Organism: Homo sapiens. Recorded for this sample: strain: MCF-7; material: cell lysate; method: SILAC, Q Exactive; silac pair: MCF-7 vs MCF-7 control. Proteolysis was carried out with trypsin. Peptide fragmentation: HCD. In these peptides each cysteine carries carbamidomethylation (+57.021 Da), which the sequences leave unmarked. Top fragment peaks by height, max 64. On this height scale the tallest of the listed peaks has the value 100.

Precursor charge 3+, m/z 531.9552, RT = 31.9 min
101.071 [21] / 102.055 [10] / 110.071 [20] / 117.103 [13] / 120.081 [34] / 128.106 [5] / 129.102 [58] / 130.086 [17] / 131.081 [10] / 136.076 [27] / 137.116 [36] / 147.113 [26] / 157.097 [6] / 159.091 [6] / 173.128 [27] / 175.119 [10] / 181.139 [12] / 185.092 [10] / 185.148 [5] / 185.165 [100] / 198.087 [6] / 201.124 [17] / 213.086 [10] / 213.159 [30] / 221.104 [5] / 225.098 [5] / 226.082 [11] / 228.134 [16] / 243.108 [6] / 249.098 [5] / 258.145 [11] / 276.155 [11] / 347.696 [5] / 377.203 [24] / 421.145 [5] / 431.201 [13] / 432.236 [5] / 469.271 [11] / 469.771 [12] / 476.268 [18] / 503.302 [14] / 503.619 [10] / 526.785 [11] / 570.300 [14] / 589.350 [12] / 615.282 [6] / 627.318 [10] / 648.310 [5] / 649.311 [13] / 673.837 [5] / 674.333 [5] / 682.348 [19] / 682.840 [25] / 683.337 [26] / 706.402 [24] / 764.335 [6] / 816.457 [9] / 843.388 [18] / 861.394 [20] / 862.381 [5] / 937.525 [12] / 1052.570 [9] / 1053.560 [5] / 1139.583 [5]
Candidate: IVQNSN(+0.98)GYKIVTEK - firm, 99%
Mass error: +1.7 ppm | Bond coverage: 10 of 13 | Protein: UDP-glucose 6-dehydrogenase (UGDH, O60701) | Location: 116-129 | Protein's organism: Homo sapiens | Measured neutral mass: 1592.844 Da
Annotated peaks: 101.07 -> immonium Q; 102.06 -> immonium E; 129.10 -> y1-H2O; 130.09 -> y1-NH3; 136.08 -> immonium Y; 147.11 -> y1; 173.13 -> internal VT-CO; 185.17 -> a2; 201.12 -> internal VT; 213.16 -> b2; 228.13 -> internal VQ; 243.11 -> internal QN; 258.15 -> y2-H2O; 276.16 -> y2; 377.20 -> y3; 469.27 -> y8²⁺; 469.77 -> y8²⁺ isotope; 476.27 -> y4; 526.79 -> y9²⁺; 570.30 -> y10²⁺; 589.35 -> y5; 627.32 -> y11²⁺; 682.35 -> y12-H2O²⁺; 682.84 -> y12-NH3²⁺; 683.34 -> y12-NH3²⁺ isotope; 937.53 -> y8; 1052.57 -> y9; 1139.58 -> y10